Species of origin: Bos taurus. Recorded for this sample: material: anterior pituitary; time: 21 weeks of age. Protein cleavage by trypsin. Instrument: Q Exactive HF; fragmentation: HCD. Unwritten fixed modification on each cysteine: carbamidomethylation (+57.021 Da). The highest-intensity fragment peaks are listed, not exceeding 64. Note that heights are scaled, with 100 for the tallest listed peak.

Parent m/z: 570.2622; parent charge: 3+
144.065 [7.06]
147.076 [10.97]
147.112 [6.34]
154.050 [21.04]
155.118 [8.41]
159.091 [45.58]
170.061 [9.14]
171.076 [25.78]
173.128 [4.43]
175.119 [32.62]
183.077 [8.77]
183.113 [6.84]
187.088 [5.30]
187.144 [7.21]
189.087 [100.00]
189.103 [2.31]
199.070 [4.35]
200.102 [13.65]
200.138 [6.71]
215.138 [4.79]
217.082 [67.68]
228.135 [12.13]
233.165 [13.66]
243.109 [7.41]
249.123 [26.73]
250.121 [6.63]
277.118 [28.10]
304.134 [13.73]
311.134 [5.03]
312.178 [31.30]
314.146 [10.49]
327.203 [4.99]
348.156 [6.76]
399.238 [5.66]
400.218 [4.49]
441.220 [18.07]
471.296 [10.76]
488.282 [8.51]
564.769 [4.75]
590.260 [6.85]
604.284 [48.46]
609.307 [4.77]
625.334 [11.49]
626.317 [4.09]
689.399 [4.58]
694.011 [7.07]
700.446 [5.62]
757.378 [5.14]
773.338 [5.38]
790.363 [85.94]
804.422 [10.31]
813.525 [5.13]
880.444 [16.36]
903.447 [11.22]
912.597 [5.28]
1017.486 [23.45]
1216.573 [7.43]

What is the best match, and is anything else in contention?
SEFEAQNIWYEHR - 0.99

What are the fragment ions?
175.119 → y1+
312.178 → y2+
441.220 → y3+
604.284 → y4+
790.363 → y5+
903.447 → y6+
1017.486 → y7+
217.082 → b2+
773.338 → y5-NH3+
564.769 → y8-NH3++
199.070 → b2-H2O+
189.087 → a2+
200.102 → int AQ
200.138 → int NI-CO
228.135 → int NI
243.109 → int QN
249.123 → int EF-CO
277.118 → int EF
314.146 → int AQN
348.156 → int FEA
159.091 → immonium W

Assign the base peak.
m/z 189.087 is due to a2+, that is, the first 2 residues (SE), charge 1+, minus CO.

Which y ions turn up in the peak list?
y1, y2, y3, y4, y5, y6 and y7.

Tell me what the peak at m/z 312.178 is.
The m/z 312.178 peak is y2+, meaning the last 2 residues (HR), charge 1+.

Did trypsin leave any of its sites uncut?
No.